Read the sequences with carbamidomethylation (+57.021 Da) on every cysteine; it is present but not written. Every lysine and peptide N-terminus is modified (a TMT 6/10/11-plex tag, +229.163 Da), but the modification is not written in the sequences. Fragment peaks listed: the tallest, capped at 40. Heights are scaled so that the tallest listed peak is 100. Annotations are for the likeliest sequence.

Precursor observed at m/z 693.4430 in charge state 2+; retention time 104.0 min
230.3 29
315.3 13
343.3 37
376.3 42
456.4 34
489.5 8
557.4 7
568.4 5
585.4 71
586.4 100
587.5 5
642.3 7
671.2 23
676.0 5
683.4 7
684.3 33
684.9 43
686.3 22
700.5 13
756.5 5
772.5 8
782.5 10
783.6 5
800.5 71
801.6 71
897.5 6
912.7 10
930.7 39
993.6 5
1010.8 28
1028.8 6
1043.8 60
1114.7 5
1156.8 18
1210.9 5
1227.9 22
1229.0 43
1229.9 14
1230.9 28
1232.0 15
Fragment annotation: 315.3 = a1+; 343.3 = b1+; 376.3 = y1+; 456.4 = b2+; 489.5 = y2+; 557.4 = a3+; 585.4 = b3+; 586.4 = y3+; 587.5 = y3+ iso1; 683.4 = y4-NH3+; 684.9 = precursor-H2O++; 686.3 = b4+; 700.5 = y4+; 772.5 = a5+; 782.5 = b5-H2O+; 800.5 = b5+; 801.6 = y5+; 897.5 = b6+; 930.7 = y6+; 993.6 = b7-NH3+; 1010.8 = b7+; 1043.8 = y7+
Rank 1: LLETNPLK (very high, 99%)
Modified residues: only the fixed ones
Elemental formula: C58[13C]8H114N12[15N]2O17
Calculated mass: 1384.8695 Da
Mass error: +1.4 ppm
Matched intensity: 72%
Cleavages seen: 7 of 7
Protein match: Radial spoke head protein 4 A (PAPYR_10039, A0ABQ8U6T1)
Stretches of unproven order: none

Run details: Taxon: Paratrimastix pyriformis. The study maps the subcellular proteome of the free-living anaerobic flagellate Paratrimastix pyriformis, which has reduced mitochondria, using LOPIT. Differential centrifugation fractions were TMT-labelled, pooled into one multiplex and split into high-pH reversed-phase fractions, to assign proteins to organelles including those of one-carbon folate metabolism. Experimental condition: material: cells; tmt channels: differential centrifugation subcellular fractions (LOPIT). The digestion used trypsin. Fragmentation: CID; instrument: Orbitrap Fusion. Expect fragment mass errors of up to 0.5 m/z.